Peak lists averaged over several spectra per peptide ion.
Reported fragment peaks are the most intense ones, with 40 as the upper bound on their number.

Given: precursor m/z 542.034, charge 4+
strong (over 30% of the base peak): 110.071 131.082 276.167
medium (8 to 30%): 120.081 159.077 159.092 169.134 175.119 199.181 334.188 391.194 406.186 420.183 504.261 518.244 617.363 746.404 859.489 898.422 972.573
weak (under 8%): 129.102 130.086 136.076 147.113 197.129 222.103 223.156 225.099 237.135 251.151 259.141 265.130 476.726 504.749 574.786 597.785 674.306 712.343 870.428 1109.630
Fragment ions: 175.119 y1 | 276.167 y2 | 391.194 y3 | 617.363 y5 | 746.404 y6 | 859.489 y7 | 972.573 y8 | 1109.630 y9 | 159.077 b2 | 259.141 y2-NH3 | 131.082 a2 | 169.134 int. PV-CO | 197.129 int. PV | 223.156 int. HL-CO | 225.099 int. HS | 237.135 int. VH | 251.151 int. HL | 334.188 int. PVH | 110.071 imm(H) | 120.081 imm(F) | 159.092 imm(W)
Candidate: SAPVHSSFGWHLIELLDTR (99%)
Protein's organism: Escherichia coli

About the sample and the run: Species of origin: Escherichia coli. Acquired with HCD fragmentation.